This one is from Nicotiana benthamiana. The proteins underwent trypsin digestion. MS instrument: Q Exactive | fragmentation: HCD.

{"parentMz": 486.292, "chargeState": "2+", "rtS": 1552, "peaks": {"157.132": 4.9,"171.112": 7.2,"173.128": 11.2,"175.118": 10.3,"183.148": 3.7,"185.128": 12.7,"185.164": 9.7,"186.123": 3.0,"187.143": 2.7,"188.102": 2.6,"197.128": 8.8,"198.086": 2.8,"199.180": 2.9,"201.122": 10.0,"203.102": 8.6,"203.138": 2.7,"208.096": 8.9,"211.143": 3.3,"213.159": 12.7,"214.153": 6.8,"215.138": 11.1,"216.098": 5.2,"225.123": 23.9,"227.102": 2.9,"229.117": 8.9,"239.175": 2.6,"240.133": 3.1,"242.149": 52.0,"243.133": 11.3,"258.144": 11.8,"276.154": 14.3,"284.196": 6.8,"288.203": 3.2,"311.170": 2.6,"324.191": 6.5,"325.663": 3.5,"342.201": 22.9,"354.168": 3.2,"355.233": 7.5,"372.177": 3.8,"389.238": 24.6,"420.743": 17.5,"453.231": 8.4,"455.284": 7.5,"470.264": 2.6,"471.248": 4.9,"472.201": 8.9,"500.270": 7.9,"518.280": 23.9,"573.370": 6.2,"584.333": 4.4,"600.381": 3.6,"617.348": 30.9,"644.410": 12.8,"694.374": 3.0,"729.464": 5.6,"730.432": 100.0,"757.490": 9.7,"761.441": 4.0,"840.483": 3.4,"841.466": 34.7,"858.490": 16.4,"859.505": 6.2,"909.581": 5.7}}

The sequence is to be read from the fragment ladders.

In neutral form, the 2+ precursor at m/z 486.292 has a mass of 970.569 Da.

From a start of water plus a proton (19.018), the y ions read from the C-terminal end:
y2 276.154: +257.136 = a gap consistent with A + W, or E + K, or R + T
y3 389.238: +113.084 = L/I
y4 518.280: +129.042 = E
y5 617.348: +99.068 = V
y6 730.432: +113.084 = L/I
y7 858.490: +128.058 = Q
Remaining mass between the last y ion and MH+: 113.09 = L/I

The b-ion series, read from the N-terminus, with a start of 1.007 (one proton):
b2 242.149: +241.142 = a gap consistent with L/I + Q
b3 355.233: +113.084 = L/I

Combined: LQLVEL<gap 257.136>. These steps give only the mass of each gap. Mass does not tell L from I, so L stands for either.

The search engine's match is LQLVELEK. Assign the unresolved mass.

- EK: calculated 257.138, observed 257.136
Calculated mass 970.570 Da; observed 970.569 Da.

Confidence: 99%
Marked peaks: int(LV-CO) = 185.164; int(VE-CO) = 201.122; int(LV) = 213.159; a2 = 214.153; int(EL-CO) = 215.138; b2-NH3 = 225.123; int(VE) = 229.117; b2 = 242.149; int(EL) = 243.133; y2-H2O = 258.144; y2 = 276.154; int(LVE-H2O) = 324.191; int(LVE) = 342.201; b3 = 355.233; int(ELE) = 372.177; y3 = 389.238; y7-H2O²⁺ = 420.743; int(LVEL) = 455.284; y4-H2O = 500.270; y4 = 518.280; y5 = 617.348; y6 = 730.432; y7-H2O = 840.483; y7-NH3 = 841.466; y7 = 858.490